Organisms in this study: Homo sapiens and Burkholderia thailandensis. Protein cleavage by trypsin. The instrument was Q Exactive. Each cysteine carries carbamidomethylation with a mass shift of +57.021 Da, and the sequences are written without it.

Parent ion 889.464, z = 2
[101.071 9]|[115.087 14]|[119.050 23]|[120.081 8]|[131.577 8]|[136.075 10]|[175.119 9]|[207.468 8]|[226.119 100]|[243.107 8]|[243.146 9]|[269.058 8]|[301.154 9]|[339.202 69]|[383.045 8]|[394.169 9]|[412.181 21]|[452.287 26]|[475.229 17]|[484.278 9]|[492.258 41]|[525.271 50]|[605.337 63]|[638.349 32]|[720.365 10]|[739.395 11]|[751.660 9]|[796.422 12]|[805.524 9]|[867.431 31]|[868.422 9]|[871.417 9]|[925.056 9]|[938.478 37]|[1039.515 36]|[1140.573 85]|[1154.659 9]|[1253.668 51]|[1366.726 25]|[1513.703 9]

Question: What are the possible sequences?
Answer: ADPQLITTAFDLPGYR
Estimated confidence: 0.99

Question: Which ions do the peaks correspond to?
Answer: 101.071 imm(Q), 120.081 imm(F), 136.075 imm(Y), 175.119 y1, 226.119 int(PQ), 339.202 int(PQL), 394.169 b4-H2O, 412.181 b4, 452.287 int(PQLI), 475.229 y4-NH3, 492.258 y4, 525.271 b5, 605.337 y5, 638.349 b6, 720.365 y6, 739.395 b7, 796.422 y14++, 867.431 y7, 938.478 y8, 1039.515 y9, 1140.573 y10, 1253.668 y11, 1366.726 y12

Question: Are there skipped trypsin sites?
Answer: None.